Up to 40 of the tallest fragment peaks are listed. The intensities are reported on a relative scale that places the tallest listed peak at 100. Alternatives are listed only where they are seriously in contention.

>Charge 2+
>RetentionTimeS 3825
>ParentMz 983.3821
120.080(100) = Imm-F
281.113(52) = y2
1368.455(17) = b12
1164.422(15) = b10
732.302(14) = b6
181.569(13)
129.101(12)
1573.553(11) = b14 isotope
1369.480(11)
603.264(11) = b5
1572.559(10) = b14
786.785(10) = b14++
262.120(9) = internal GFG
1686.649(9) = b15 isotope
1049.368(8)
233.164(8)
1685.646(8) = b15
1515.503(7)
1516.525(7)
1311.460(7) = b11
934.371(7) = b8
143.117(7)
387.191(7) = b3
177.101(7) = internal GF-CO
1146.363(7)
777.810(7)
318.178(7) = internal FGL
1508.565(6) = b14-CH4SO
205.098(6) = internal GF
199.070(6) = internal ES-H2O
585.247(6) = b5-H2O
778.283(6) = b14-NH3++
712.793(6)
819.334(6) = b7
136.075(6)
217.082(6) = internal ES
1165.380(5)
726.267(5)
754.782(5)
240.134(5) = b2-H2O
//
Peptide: KEESEESDDDM[Oxidation]GFGLFD (99%)
Calculated monoisotopic mass: 1964.7469 Da; Precursor error: +1.4 ppm; Explained intensity: 75%; Cleavages seen: 10 of 16; Precursor neutral mass: 1964.750 Da

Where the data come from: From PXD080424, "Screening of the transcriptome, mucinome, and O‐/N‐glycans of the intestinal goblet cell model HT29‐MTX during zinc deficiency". This one is from Homo sapiens. enzyme=trypsin. Data were collected with HCD fragmentation on Orbitrap Eclipse.